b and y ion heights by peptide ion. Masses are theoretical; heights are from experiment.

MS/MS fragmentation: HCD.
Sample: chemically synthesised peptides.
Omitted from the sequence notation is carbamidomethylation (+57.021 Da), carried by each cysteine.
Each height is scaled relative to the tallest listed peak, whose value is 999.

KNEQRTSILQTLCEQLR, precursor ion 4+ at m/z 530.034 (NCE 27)
175.119 220 y1+
288.203 117 y2+
353.171 134 y5++
400.223 61 b10+++
416.262 89 y3+
433.905 44 b11+++
479.259 117 b8++
524.266 109 y8++
524.944 104 b13+++
535.801 314 b9++
545.304 344 y4+
599.831 378 b10++
650.354 638 b11++
705.335 999 y5+
706.896 123 b12++
818.419 91 y6+
919.467 67 y7+

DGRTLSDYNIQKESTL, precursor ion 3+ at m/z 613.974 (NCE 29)
132.102 845 y1+
233.150 301 y2+
329.157 60 b3+
373.177 127 b7++
409.735 97 y7++
454.709 113 b8++
511.731 201 b9++
543.289 216 b5+
568.273 173 b10++
577.319 505 y5+
630.321 170 b6+
705.378 532 y6+
745.348 999 b7+
760.871 186 b13++
804.387 211 b14++
818.462 208 y7+
908.411 380 b8+
1022.454 774 b9+
1135.538 108 b10+
1263.596 191 b11+

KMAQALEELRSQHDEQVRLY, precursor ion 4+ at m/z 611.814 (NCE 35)
182.081 566 y1+
230.123 36 b4++
260.143 178 b2+
265.641 14 b5++
295.165 99 y2+
331.180 84 b3+
451.266 226 y3+
459.238 66 b4+
508.265 49 b13+++
515.271 317 y12+++
530.265 456 y8++
530.276 456 b5+
546.607 272 b14+++
550.335 332 y4+
558.285 104 y13+++
585.819 40 b10++
589.621 132 b15+++
594.294 19 y9++
601.299 74 y14+++
629.335 64 b11++
632.307 80 b16+++
638.994 112 y15+++
643.360 67 b6+
662.673 162 y16+++
678.393 508 y5+
693.364 342 b12++
705.359 126 y17+++
715.860 125 y11++
717.364 159 b18+++
729.038 238 y18+++
761.893 69 b13++
772.402 341 b7+
772.402 341 y12++
772.718 153 y19+++
807.436 630 y6+
819.407 68 b14++
836.924 407 y13++
883.928 57 b15++
901.445 874 b8+
901.445 874 y14++
922.463 436 y7+
957.987 643 y15++
993.506 999 y16++
1057.535 142 y17++
1059.522 53 y8+
1075.542 31 b18++
1093.053 118 y18++
1274.612 27 y10+

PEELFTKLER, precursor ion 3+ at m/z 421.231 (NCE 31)
175.119 281 y1+
209.126 26 y3++
227.103 287 b2+
273.174 95 y4++
304.162 253 y2+
323.698 135 y5++
356.145 420 b3+
397.232 220 y6++
417.246 999 y3+
423.224 13 b7++
453.774 273 y7++
469.229 352 b4+
518.295 249 y8++
545.341 518 y4+
582.817 537 y9++
616.298 91 b5+
646.388 565 y5+
717.345 26 b6+
793.457 405 y6+
906.541 130 y7+

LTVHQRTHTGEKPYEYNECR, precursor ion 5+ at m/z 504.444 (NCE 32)
175.119 244 y1+
215.139 221 b2+
289.621 22 y4++
335.150 999 y2+
371.153 39 y5++
451.266 27 b4+
463.585 48 b12+++
464.192 780 y3+
487.270 97 b8++
537.794 50 b9++
550.290 100 b14+++
565.732 153 y8++
578.235 769 y4+
630.826 222 b11++
647.659 134 b16+++
689.982 215 y16+++
694.873 127 b12++
735.668 343 y17+++
741.298 342 y5+
773.336 47 y12++
870.341 176 y6+
889.453 45 b15++
1033.404 81 y7+
1130.457 162 y8+